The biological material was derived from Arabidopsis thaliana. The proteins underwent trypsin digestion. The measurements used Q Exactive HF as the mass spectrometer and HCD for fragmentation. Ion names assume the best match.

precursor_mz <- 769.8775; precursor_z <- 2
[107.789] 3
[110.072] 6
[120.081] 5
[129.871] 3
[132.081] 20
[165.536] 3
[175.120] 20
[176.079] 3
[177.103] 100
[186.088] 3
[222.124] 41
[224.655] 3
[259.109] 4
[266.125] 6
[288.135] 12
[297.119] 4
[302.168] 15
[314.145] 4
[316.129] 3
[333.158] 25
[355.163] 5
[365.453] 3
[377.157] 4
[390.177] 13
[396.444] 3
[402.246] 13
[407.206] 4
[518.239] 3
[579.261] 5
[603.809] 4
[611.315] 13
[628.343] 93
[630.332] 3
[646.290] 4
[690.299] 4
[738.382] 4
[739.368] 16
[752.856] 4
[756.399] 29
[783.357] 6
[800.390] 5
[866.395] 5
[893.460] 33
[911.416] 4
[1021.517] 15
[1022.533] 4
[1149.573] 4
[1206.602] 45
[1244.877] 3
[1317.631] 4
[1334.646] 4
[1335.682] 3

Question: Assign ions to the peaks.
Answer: 175.12: y1, 402.25: y3, 628.34: y5, 756.40: y6, 893.46: y7, 1021.52: y8, 1149.57: y9, 1206.60: y10, 603.81: y10++, 1334.65: y11, 333.16: b2, 390.18: b3, 518.24: b4, 646.29: b5, 783.36: b6, 911.42: b7, 611.32: y5-NH3, 738.38: y6-H2O, 739.37: y6-NH3, 1317.63: y11-NH3, 316.13: b2-NH3, 177.10: a1, 186.09: int(QG), 266.13: int(QH), 314.15: int(QGQ), 355.16: int(QPE), 110.07: immonium H, 120.08: immonium F

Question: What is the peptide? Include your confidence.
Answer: (+57.02)-FQGQQHQPEQVR (0.85)